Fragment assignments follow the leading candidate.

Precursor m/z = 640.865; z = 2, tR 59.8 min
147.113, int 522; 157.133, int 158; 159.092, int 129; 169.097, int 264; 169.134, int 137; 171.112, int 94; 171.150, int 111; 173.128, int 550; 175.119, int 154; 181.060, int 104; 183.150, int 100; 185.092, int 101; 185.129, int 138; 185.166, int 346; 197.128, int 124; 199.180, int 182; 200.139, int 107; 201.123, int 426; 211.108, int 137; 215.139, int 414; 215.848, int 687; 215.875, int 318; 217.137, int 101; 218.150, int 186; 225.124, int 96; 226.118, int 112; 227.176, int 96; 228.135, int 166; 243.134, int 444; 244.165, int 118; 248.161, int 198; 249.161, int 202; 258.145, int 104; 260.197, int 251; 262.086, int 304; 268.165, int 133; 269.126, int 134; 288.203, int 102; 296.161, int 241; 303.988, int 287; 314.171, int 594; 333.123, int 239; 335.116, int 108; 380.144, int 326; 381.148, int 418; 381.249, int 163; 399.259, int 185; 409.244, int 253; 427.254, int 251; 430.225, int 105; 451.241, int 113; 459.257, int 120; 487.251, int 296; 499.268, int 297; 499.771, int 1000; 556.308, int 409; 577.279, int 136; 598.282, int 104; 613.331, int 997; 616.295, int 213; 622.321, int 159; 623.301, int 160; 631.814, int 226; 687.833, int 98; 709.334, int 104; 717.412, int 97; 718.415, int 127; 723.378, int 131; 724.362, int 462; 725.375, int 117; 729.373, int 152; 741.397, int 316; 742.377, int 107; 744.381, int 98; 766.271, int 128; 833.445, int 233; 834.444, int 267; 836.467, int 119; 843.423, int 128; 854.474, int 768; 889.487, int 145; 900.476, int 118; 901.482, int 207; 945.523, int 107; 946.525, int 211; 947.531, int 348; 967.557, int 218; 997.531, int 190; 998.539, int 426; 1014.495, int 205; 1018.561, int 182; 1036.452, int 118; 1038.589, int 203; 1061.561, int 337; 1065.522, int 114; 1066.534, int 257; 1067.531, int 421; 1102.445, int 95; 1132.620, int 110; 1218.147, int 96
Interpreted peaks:
147.113: y1 +K
459.257: y5
556.308: y6 +P
613.331: y7 +G
741.397: y8 +Q
854.474: y9 +I
967.557: y10 +I
1038.589: y11 +A
243.134: b2 +EL
314.171: b3 +A
427.254: b4 +I
723.378: y8-H2O
724.362: y8-NH3
836.467: y9-H2O
225.124: b2-H2O
296.161: b3-H2O
409.244: b4-H2O
215.139: a2
399.259: a4
Proposed peptide: ELAIIQGPPGTGK
Conf.: confident, 99%
Competing matches: none close
Elemental formula: C57H97N15O18 | Bond coverage: 8 of 12 | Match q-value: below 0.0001 | Protein's organism: Bos taurus

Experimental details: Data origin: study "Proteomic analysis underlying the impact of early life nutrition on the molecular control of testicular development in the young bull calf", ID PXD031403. The sample was prepared from Bos taurus. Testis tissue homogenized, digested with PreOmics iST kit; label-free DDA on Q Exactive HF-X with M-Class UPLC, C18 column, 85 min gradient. The sample: material: testes parenchyma. Enzymatic digestion was performed using trypsin. Fragmentation = HCD.